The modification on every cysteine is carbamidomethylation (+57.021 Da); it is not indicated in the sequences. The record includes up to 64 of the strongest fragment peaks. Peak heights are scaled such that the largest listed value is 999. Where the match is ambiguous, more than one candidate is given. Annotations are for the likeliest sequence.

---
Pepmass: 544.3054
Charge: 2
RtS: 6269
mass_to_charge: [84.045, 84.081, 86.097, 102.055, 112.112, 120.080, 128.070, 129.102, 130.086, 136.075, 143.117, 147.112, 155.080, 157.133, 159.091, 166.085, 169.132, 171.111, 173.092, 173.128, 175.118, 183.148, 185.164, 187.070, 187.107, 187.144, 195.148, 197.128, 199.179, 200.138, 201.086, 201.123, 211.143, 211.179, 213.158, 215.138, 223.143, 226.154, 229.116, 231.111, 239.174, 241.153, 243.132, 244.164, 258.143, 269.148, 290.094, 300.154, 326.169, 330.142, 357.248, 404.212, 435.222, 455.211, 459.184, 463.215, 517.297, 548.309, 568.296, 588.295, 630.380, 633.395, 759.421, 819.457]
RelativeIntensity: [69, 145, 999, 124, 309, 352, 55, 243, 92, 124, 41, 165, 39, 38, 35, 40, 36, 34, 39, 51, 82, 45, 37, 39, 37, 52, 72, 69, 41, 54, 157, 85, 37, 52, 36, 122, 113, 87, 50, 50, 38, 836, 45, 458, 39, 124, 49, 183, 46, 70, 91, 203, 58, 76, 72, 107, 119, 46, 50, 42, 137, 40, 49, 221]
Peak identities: 147.11 is y1+, 244.16 is y2+, 357.25 is y3+, 633.40 is y5+, 819.46 is y7+, 269.15 is b2+, 326.17 is b3+, 455.21 is b4+, 568.30 is b5+, 129.10 is y1-H2O+, 130.09 is y1-NH3+, 226.15 is y2-H2O+, 128.07 is a1+, 241.15 is a2+, 143.12 is int IG-CO, 171.11 is int IG, 183.15 is int LP-CO, 187.07 is int GE, 211.14 is int LP, 215.14 is int EL-CO, 243.13 is int EL, 300.15 is int IGE, 463.22 is int GELY, 84.05 is immonium E-H2O, 84.08 is immonium K-NH3, 86.10 is immonium L/I, 102.06 is immonium E, 136.08 is immonium Y
Proposed peptide: (+26)-EIGELYLPK
Reliability: highly likely
Could also be: none close
Mods: an acetaldehyde adduct on the N-terminus; Matched intensity: 62%; Backbone bonds with an ion: 7 of 8; Protein match: Alpha-1-antichymotrypsin (SERPINA3, P01011); Protein positions: 307-315

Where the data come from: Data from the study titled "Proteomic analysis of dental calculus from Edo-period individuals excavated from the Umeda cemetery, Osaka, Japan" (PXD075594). This one is from Homo sapiens. Experimental condition: material: dental calculus (archaeological). The peptides come from proteins digested with trypsin. These are HCD spectra acquired on Q Exactive Plus.